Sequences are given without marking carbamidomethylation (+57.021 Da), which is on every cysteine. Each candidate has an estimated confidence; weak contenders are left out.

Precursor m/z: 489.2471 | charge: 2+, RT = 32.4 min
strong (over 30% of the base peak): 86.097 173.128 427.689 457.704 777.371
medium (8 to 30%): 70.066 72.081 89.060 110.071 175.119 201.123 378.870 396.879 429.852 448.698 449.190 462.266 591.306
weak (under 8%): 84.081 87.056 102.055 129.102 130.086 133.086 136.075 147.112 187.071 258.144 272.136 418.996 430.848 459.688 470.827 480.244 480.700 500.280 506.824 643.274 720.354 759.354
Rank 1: SLGEESLSR
Probability: 99%
Modifications: none; Molecular formula: C39H68N12O17; Calculated monoisotopic mass: 976.4825 Da; Error: -3.0 ppm; Matched intensity: 54%; Protein's organism: Mus musculus; Measured neutral mass: 976.480 Da; Order not fixed by the main ion series: S1-L2, S6-S8
Fragment annotation: 175.119 = y1, 462.266 = y4, 591.306 = y5, 720.354 = y6, 777.371 = y7, 201.123 = b2, 258.144 = b3, 759.354 = y7-18, 173.128 = a2, 480.244 = precursor-18^2+, 187.071 = int GE, 86.097 = imm L/I, 102.055 = imm E

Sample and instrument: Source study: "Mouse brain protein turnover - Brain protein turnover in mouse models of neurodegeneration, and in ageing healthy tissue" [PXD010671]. Sample species: Mus musculus. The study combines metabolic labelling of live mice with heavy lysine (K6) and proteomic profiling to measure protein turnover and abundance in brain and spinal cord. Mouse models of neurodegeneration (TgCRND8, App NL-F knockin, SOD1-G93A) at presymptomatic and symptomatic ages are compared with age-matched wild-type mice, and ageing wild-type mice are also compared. Mice fed 13C6-lysine diet for 6-8 days; tissue fractionated, proteins detergent-extracted, SDS-PAGE, 16 gel slices in-gel trypsin digested; nanoLC C18 120 min gradient, Q Exactive Plus DDA HCD; SILAM turnover and label-free quantification in MaxQuant. Protein digestion was performed with trypsin. Fragmented by HCD.